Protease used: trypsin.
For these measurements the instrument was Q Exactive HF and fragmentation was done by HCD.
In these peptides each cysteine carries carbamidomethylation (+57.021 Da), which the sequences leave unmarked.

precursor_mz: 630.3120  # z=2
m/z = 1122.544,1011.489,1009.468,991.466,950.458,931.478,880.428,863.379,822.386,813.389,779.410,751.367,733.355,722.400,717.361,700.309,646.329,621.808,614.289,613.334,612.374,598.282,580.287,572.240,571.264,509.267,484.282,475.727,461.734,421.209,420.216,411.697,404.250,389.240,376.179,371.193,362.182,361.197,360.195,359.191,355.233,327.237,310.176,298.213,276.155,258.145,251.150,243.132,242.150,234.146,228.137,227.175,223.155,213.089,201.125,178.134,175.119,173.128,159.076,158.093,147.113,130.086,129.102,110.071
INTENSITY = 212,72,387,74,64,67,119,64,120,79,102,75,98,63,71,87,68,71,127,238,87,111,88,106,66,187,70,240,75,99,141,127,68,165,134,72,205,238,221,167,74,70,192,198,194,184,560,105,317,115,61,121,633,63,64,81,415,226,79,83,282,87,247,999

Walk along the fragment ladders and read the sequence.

The precursor appears at m/z 630.3120 with charge 2+; its neutral mass is 1258.609 Da.

Beginning at water plus a proton (19.018), read the y ions from the C-terminus:
y1 147.113: +128.095 = K
y2 310.176: +163.063 = Y
y4 509.267: +199.091 = a mass that would fit A + Q
y5 646.329: +137.062 = H
y6 733.355: +87.026 = S
y7 880.428: +147.073 = F
y8 1009.468: +129.040 = E
y9 1122.544: +113.076 = L/I
Between the last y ion and the whole peptide (MH+): 137.07 = H

Here is the b series, read from the N-terminus and starting from a proton (1.007):
b2 251.150: +250.143 = a mass that would fit H + L/I
b ion 614.289: +363.139 = a stretch that the mass alone does not identify
b ion 822.386: +208.097 = a mass that would fit A + H
b ion 950.458: +128.072 = Q
Step from the last b ion to MH+ less water: 291.15 = a mass that would fit K + Y

From b 822.386, y 509.267 and the neutral mass: 71.03 = A

The match is HLEFSHAQYK (calculated mass 1258.609 Da). Note that the steps do not separate L from I.

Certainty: firm, 99%
Annotated peaks: 110.071 imm(H); 129.102 y1-H2O; 130.086 y1-NH3; 147.113 y1; 223.155 a2; 243.132 int. LE; 251.150 b2; 310.176 y2; 362.182 b3-H2O; 376.179 b6 2+; 411.697 b7 2+; 421.209 y3-NH3; 475.727 b8 2+; 509.267 y4; 614.289 b5; 621.808 precursor-NH3 2+; 646.329 y5; 733.355 y6; 822.386 b7; 880.428 y7; 950.458 b8; 991.466 y8-H2O; 1009.468 y8; 1122.544 y9